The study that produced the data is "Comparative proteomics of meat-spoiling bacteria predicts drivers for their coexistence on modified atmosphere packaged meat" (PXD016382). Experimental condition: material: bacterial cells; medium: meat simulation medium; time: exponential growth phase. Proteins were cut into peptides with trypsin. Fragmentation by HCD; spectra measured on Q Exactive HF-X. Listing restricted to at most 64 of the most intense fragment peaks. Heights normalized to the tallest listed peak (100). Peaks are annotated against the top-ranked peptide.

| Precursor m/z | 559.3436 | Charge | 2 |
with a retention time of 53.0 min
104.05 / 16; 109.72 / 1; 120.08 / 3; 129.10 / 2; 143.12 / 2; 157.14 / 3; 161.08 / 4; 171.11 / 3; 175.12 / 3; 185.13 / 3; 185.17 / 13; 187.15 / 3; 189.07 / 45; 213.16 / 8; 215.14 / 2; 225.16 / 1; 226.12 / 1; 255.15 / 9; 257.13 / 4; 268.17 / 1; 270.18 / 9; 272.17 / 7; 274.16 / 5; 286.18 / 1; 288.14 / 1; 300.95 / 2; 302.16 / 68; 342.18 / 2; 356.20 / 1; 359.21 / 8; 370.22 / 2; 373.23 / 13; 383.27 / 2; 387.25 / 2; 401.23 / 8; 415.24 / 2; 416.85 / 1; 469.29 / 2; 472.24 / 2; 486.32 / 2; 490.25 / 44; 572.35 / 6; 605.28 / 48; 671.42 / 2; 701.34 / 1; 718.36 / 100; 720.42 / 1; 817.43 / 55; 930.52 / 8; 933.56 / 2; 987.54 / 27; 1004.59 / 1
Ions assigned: y5 at 572.35, y8 at 933.56, y9 at 1004.59, b2 at 185.13, b3 at 286.18, y1-H2O at 129.10, b3-H2O at 268.17, a2 at 157.14, F immonium at 120.08
Best candidate: IATLFPQISK 90%
Modifications: none
Chemical formula: C53H88N12O14
Likely co-fragmented peptide: MGLVLDMSPR (2+), giving y1 at 175.12, b2 at 189.07, y2 at 272.17, b3 at 302.16, y3 at 359.21, b4 at 401.23, y4 at 490.25, y5 at 605.28, y6 at 718.36, y7 at 817.43, y8 at 930.52, y9 at 987.54